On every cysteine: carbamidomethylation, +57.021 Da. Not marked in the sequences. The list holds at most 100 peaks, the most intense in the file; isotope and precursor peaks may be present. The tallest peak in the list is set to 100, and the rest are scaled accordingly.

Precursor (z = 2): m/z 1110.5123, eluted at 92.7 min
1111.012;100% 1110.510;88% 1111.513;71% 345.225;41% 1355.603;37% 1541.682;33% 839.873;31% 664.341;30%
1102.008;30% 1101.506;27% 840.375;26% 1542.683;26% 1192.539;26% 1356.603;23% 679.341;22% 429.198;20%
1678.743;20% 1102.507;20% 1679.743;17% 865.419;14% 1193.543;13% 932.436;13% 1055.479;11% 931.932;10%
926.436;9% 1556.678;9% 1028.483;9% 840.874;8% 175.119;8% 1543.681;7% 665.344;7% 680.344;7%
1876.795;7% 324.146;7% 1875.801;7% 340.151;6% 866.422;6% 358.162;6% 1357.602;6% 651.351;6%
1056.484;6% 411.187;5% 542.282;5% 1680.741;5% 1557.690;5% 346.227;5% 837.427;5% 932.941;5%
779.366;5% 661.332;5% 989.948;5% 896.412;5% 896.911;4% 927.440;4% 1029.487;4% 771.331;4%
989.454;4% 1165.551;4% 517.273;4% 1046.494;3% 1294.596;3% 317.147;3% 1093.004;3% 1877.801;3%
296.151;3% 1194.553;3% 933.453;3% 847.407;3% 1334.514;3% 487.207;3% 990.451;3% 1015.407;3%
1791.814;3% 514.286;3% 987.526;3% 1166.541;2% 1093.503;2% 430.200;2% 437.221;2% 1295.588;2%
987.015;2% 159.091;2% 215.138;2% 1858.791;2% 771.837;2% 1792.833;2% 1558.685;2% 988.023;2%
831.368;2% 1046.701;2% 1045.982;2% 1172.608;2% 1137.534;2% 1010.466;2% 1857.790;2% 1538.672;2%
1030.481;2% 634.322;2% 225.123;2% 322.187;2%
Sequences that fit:
1. EIDAIHWYHEFDFGN(deam)GLR (0.99)
PTMs: deamidation on N15
Error: +1.3 ppm
Measured neutral mass: 2219.010 Da
Order taken from the database: G14-N15, G16-L17
Assignments: 159.091 -> Imm-W, 175.119 -> y1, 215.138 -> a2, 225.123 -> b2-H2O, 296.151 -> internal HW-CO, 322.187 -> internal AIH, 324.146 -> internal HW, 340.151 -> b3-H2O, 345.225 -> y3, 346.227 -> y3 isotope, 358.162 -> b3, 411.187 -> b4-H2O, 429.198 -> b4, 430.200 -> b4 isotope, 487.207 -> internal HWY, 514.286 -> a5, 517.273 -> y5, 542.282 -> b5, 651.351 -> a6, 661.332 -> b6-H2O, 664.341 -> y6, 665.344 -> y6 isotope, 679.341 -> b6, 680.344 -> b6 isotope, 779.366 -> y7, 831.368 -> y13-NH3++, 837.427 -> a7, 839.873 -> y13++, 840.375 -> y13++ isotope, 840.874 -> y13++ 2nd isotope, 847.407 -> b7-H2O, 865.419 -> b7, 866.422 -> b7 isotope, 896.412 -> y14++, 896.911 -> y14++ isotope, 926.436 -> y8, 927.440 -> y8 isotope, 931.932 -> y15++, 932.436 -> y15++ isotope, 932.941 -> y15++ 2nd isotope, 989.454 -> y16++, 989.948 -> y16++ isotope, 990.451 -> y16++ 2nd isotope, 1010.466 -> b8-H2O, 1028.483 -> b8, 1029.487 -> b8 isotope, 1030.481 -> b8 2nd isotope, 1045.982 -> y17++, 1055.479 -> y9, 1056.484 -> y9 isotope, 1101.506 -> parent-H2O++, 1102.008 -> parent-H2O++ isotope, 1102.507 -> parent-H2O++ 2nd isotope, 1110.510 -> parent++, 1111.012 -> parent++ isotope, 1111.513 -> parent++ 2nd isotope, 1165.551 -> b9, 1192.539 -> y10, 1193.543 -> y10 isotope, 1194.553 -> y10 2nd isotope, 1294.596 -> b10, 1355.603 -> y11, 1356.603 -> y11 isotope, 1357.602 -> y11 2nd isotope, 1538.672 -> b12-H2O, 1541.682 -> y12, 1542.683 -> y12 isotope, 1543.681 -> y12 2nd isotope, 1556.678 -> b12, 1557.690 -> b12 isotope, 1558.685 -> b12 2nd isotope, 1678.743 -> y13, 1679.743 -> y13 isotope, 1680.741 -> y13 2nd isotope, 1791.814 -> y14, 1857.790 -> b15-H2O, 1858.791 -> b15-H2O isotope, 1875.801 -> b15, 1876.795 -> b15 isotope, 1877.801 -> b15 2nd isotope

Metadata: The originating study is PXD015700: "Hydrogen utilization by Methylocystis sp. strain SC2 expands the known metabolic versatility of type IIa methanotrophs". The sample comes from Methylocystis hydrogenophila. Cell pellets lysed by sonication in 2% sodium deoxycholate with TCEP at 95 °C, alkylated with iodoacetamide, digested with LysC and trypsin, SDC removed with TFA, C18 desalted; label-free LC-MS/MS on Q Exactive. Experimental condition: strain: SC2; material: cells. Proteins were proteolysed with trypsin. Analysis was carried out on Q Exactive.